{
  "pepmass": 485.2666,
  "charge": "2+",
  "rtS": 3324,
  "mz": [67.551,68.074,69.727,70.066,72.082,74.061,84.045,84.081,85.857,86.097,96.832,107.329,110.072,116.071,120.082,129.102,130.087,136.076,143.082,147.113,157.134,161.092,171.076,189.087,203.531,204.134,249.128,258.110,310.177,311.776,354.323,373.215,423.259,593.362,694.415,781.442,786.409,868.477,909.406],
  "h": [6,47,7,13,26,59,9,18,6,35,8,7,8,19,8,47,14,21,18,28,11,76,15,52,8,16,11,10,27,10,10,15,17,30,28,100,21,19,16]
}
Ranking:
* TSSTGLLYK (firm)
Modified residues: none; Precursor mass error: +0.8 ppm; Share of listed intensity explained: 67%; Backbone bonds with an ion: 7 of 8; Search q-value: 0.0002; Measured neutral mass: 968.519 Da; Residues whose order the peaks leave open: G5-L6
Fragment matches: y1 = 147.113; y2 = 310.177; y3 = 423.259; y5 = 593.362; y6 = 694.415; y7 = 781.442; y8 = 868.477; b2 = 189.087; y1-H2O = 129.102; y1-NH3 = 130.087; b2-H2O = 171.076; b3-H2O = 258.110; a1 = 74.061; a2 = 161.092; Imm-K-NH3 = 84.081; Imm-L/I = 86.097; Imm-Y = 136.076

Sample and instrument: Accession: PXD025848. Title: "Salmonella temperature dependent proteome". Biological source: Salmonella enterica subsp. enterica serovar Typhimurium str. 14028S. Sample conditions: strain: 14028s (NCTC 12023); genotype: wild type; material: whole cell lysate; treatment: growth temperature 20 °C; medium: LB medium. Protease for the digest: trypsin. MS instrument: Q Exactive.